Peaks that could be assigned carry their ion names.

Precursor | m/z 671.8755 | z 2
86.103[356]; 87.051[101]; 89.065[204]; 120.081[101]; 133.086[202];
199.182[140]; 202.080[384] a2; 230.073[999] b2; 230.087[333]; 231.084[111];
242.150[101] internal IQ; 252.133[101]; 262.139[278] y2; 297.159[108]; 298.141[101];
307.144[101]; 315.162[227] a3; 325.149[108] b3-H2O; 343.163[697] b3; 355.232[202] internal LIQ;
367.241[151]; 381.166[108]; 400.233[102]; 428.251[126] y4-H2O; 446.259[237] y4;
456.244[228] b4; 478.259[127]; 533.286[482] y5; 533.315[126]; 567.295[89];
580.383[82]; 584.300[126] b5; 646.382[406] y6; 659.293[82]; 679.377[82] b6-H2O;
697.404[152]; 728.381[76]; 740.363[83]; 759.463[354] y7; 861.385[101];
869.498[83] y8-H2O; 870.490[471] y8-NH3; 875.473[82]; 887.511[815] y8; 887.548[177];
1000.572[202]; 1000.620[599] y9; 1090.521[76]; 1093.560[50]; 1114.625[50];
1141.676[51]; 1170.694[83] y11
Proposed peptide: (cam)-DGLIQLISAIDK 80%; or D(cam)GLIQLISAIDK 10%
These differ only in where the modification sits.

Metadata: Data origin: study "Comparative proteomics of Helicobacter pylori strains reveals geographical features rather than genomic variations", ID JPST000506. Experimental condition: organism: Helicobacter pylori. Protein cleavage by trypsin.